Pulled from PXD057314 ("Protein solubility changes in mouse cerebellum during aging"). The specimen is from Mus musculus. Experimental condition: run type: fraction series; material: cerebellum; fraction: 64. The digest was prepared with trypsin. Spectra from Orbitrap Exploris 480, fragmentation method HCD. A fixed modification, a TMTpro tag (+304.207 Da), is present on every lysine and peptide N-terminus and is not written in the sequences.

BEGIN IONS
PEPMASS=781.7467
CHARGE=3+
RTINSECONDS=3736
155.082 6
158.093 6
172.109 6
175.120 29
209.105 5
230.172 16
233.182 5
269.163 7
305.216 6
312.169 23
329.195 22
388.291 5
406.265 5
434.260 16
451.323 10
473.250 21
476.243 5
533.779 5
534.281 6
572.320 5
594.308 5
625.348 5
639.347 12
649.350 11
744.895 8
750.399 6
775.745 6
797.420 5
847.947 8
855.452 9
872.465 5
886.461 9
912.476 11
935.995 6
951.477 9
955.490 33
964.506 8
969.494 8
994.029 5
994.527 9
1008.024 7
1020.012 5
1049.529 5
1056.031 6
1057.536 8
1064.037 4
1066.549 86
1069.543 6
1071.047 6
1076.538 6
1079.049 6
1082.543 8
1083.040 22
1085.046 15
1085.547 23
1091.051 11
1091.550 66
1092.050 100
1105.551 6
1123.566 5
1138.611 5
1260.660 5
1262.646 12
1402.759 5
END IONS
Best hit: ESQTNSLGRPGGPWVGSPGR 99%
Share of listed intensity explained: 53%
Backbone bonds with an ion: 13 of 19
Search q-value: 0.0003
Protein: Rho guanine nucleotide exchange factor 25 (Arhgef25, Q9CWR0)
Position in protein: 524-543
Organism: Mus musculus
Measured neutral mass: 2342.218 Da
Stretches of unproven order: S2-Q3, N5-S6, L7-R9, P13-W14, P18-G19
Marked peaks:
175.12	y1+
329.20	y3+
473.25	y5+
572.32	y6+
855.45	y8+
912.48	y9+
969.49	y10+
1066.55	y11+
533.78	y11++
797.42	y16++
847.95	y17++
955.49	y19++
434.26	b1+
649.35	b3+
750.40	b4+
951.48	b6+
639.35	b9++
744.90	b12++
886.46	b14++
936.00	b15++
964.51	b16++
1008.02	b17++
158.09	y1-NH3+
312.17	y3-NH3+
476.24	y10-H2O++
1049.53	y11-NH3+
1262.65	y13-NH3+
1260.66	b9-NH3+
1076.54	b19-NH3++
406.27	a1+
775.75	parent-H2O+++
155.08	int(PG)
594.31	int(PGGPWV)
305.22	intact tag
534.28	y11++ isotope